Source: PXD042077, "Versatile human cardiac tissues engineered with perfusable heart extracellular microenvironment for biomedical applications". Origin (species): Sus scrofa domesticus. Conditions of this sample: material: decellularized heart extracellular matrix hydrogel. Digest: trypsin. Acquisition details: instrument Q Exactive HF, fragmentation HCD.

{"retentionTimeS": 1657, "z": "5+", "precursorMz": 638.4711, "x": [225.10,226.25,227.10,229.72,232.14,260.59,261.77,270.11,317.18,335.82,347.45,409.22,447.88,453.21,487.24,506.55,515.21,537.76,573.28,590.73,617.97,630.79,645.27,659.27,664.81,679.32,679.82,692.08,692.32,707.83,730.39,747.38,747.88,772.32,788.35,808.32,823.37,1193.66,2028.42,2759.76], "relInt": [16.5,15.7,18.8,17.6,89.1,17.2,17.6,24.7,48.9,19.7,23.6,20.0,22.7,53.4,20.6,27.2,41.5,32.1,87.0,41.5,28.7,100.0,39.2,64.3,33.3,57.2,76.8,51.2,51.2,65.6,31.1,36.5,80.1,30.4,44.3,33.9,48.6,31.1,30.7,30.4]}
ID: C[+57.0215]EH[+57.0215]SQALHC[+57.0215]HPEAC[+57.0215]GPDATC[+57.0215]VNRPDGR
Est. probability: 10%
Alternative assignments: C[+57.0215]EHSQALH[+57.0215]C[+57.0215]HPEAC[+57.0215]GPDATC[+57.0215]VNRPDGR, probability 10%; C[+57.0215]EHSQALHC[+57.0215]H[+57.0215]PEAC[+57.0215]GPDATC[+57.0215]VNRPDGR, probability 5%; [+57.0215]-C[+57.0215]EHSQALHC[+57.0215]HPEAC[+57.0215]GPDATC[+57.0215]VNRPDGR, probability 5%; none of these, probability 70%
Measured neutral mass: 3187.319 Da
Ion assignments for the first candidate: 232.14 y2, 487.24 y8²⁺, 537.76 y9²⁺, 573.28 y10²⁺, 630.79 y11²⁺, 679.32 y12²⁺, 453.21 y12³⁺, 707.83 y13²⁺, 823.37 y15²⁺, 590.73 b9²⁺, 659.27 b10²⁺, 772.32 b12²⁺, 515.21 b12³⁺, 227.10 internal PE, 679.82 y12²⁺ isotope